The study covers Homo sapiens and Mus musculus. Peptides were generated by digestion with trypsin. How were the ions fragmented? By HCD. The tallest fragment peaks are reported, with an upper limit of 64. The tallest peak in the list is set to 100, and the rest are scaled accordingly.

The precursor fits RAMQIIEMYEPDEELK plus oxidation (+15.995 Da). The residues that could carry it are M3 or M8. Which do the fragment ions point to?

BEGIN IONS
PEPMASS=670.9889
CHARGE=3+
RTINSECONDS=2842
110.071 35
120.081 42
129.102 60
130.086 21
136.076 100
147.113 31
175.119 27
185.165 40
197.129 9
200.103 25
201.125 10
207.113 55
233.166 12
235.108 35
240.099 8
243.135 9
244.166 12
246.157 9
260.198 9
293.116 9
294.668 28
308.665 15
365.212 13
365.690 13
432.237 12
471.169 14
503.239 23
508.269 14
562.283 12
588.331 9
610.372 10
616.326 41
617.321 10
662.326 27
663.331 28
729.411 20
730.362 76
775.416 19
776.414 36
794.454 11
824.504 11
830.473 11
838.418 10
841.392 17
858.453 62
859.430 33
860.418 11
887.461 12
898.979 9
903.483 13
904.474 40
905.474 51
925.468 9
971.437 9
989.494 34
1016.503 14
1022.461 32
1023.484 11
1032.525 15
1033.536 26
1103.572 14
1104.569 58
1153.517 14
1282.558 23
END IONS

b4 at 503.239, b5 at 616.326 and b7 at 858.453 will fit M3 but will not fit M8. It is on M3, making the peptide RAM[Oxidation]QIIEMYEPDEELK.

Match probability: 99%
Annotated peaks:
147.113 y1
260.198 y2
730.362 y6
365.690 y6²⁺
1022.461 y8
1153.517 y9
1282.558 y10
503.239 b4
616.326 b5
308.665 b5²⁺
729.411 b6
365.212 b6²⁺
858.453 b7
989.494 b8
129.102 y1-H2O
130.086 y1-NH3
841.392 y7-H2O
794.454 b7-CH4SO
588.331 a5
136.076 Imm-Y